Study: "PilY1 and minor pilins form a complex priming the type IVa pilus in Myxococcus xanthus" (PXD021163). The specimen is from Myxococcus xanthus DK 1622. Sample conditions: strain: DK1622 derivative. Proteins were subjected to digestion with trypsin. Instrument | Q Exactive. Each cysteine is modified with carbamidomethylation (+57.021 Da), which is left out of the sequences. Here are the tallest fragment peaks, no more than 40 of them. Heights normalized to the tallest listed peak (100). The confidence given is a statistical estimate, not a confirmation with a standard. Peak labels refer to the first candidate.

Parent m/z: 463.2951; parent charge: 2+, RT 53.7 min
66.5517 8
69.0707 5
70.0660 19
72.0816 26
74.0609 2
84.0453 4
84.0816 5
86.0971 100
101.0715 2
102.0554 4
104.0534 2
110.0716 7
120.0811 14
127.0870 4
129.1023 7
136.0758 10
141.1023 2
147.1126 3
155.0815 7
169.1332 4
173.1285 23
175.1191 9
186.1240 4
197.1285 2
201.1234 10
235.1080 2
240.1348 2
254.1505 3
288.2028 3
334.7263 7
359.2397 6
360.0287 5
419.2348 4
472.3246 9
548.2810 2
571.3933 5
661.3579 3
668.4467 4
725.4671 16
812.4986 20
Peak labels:
  70.0660 imm(P)
  72.0816 imm(V)
  86.0971 imm(L/I)
  127.0870 int(GP-CO)
  155.0815 int(GP)
  169.1332 int(PV-CO)
  173.1285 a2
  175.1191 y1
  197.1285 int(PV)
  201.1234 b2
  240.1348 b3-H2O
  254.1505 int(GPV)
  288.2028 y2
  334.7263 y6++
  359.2397 y3
  472.3246 y4
  571.3933 y5
  668.4467 y6
  725.4671 y7
  812.4986 y8
Proposed peptide: ISGPVLALR
ID confidence: 99%
Modifications: none
Chemical formula: C42H76N12O11
Calculated mass: 924.5757 Da
Error: -0.0 ppm
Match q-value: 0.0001
Protein match: Methyl-accepting chemotaxis protein (MXAN_0878, Q1DDY4)
Species: Myxococcus xanthus
Observed mass: 924.576 Da
Residues the ladder does not order: none